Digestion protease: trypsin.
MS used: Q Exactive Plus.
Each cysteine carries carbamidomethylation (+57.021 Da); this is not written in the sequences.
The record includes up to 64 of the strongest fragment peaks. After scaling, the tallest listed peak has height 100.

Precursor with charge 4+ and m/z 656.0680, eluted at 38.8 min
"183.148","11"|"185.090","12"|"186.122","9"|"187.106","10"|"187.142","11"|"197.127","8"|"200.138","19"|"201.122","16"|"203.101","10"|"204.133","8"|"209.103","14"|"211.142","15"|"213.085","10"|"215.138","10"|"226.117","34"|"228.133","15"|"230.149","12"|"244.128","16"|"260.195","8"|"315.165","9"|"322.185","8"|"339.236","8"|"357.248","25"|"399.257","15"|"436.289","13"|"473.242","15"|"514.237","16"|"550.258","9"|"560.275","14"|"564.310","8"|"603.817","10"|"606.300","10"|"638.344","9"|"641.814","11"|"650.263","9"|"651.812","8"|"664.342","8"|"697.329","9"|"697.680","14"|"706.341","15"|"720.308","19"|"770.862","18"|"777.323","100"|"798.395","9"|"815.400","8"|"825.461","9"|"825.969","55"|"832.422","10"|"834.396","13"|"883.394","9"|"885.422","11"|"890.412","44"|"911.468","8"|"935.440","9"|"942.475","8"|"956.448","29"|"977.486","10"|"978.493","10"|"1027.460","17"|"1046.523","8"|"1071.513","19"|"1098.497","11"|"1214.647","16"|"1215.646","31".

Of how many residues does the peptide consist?
23 residues in total.

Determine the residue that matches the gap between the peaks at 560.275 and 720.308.
The gap is 160.033, which matches cysteine (C) with carbamidomethylation, residue mass 160.031.

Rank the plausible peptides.
ETNWHALTKEEALAHLGCSPNSR (confidence 0.99)

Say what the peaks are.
{"y(4)": 473.242, "y(5)": 560.275, "y(6)": 720.308, "y(7)": 777.323, "y(8)": 890.412, "y(9)": 1027.460, "y(9)^2+": 514.237, "y(10)": 1098.497, "y(11)^2+": 606.300, "y(12)^2+": 641.814, "y(13)^2+": 706.341, "y(14)^2+": 770.862, "y(16)^2+": 885.422, "y(18)^2+": 977.486, "y(19)^3+": 697.680, "b(2)-H2O": 213.085, "b(5)-H2O": 650.263, "b(7)-H2O": 834.396, "b(8)-H2O": 935.440, "b(12)-NH3^2+": 697.329, "b(17)-H2O^2+": 942.475, "a(2)": 203.101, "precursor-NH3^4+": 651.812, "int. SP": 185.090, "int. LT-CO": 187.142, "int. LT-H2O": 197.127, "int. HA": 209.103, "int. LT": 215.138, "int. TK": 230.149, "int. HAL": 322.185}

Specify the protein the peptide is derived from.
Cation-transporting P-type ATPase N-terminal domain-containing protein (PTTT1_LOCUS34253, A0A8J9X4D7), residues 19 to 41.

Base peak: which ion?
The annotation at m/z 777.323 is y(7), which stands for the last 7 residues (GCSPNSR), charge 1+.

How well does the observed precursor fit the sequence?
Since the calculated m/z is 656.0686, the error works out to -0.9 ppm.